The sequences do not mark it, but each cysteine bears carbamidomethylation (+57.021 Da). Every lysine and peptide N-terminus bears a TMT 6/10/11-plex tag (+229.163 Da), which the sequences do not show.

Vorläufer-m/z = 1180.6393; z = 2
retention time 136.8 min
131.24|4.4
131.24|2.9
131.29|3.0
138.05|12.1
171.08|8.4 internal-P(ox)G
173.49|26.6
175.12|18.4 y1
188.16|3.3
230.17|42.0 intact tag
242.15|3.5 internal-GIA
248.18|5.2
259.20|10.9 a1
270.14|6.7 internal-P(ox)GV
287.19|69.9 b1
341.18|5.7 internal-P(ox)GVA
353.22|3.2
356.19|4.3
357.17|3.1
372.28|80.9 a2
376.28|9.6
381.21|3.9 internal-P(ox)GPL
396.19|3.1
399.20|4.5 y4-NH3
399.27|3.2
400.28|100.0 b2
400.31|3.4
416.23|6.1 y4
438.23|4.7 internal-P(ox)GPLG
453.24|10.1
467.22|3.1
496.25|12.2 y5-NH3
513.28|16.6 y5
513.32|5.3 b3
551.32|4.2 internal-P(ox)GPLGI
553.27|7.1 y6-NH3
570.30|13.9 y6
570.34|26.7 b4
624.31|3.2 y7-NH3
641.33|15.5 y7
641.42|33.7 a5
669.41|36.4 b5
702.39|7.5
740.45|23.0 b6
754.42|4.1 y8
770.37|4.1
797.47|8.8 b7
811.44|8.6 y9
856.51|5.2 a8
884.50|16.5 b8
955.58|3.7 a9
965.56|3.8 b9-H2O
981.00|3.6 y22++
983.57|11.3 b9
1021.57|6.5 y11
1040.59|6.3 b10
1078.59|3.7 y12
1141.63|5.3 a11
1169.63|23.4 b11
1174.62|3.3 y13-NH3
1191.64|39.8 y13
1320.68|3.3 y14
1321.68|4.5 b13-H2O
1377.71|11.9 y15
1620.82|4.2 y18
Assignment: GLP(ox)GVAGSVGEP(ox)GPLGIAGPP(ox)GAR (more likely than not)

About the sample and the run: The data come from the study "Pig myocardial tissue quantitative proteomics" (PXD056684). Organism of origin: Sus scrofa domesticus. Recorded for this sample: strain: Large White; material: myocardial tissue. Digestion: trypsin. MS instrument: Orbitrap Fusion | fragmentation: HCD.